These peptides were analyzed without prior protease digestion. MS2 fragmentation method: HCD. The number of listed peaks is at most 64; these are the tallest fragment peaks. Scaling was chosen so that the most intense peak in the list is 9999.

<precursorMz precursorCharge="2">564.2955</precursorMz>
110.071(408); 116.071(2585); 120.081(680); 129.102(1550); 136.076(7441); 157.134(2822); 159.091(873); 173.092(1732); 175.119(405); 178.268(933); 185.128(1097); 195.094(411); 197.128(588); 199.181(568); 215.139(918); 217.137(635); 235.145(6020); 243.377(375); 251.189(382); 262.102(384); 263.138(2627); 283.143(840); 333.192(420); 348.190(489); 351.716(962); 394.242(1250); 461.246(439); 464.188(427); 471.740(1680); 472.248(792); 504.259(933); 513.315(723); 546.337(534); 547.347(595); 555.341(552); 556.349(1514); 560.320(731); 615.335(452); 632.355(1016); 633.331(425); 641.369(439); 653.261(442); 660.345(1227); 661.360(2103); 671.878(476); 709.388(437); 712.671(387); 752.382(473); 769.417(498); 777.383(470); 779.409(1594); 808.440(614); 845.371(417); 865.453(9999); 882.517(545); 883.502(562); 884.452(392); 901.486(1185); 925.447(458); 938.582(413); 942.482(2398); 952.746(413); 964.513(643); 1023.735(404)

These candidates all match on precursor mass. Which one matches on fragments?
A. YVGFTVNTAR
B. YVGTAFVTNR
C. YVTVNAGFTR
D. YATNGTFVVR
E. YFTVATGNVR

A - YVGFTVNTAR. Totals of matched b and y ions: 8 for A, 5 for B, 4 for C, 2 for D and 2 for E.

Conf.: 99%
Matched peaks:
120.081,Imm-F
136.076,Imm-Y
173.092,internal-TA
175.119,y1
235.145,a2
263.138,b2
348.190,internal-FTV
461.246,y4
560.320,y5
661.360,y6
808.440,y7
865.453,y8
964.513,y9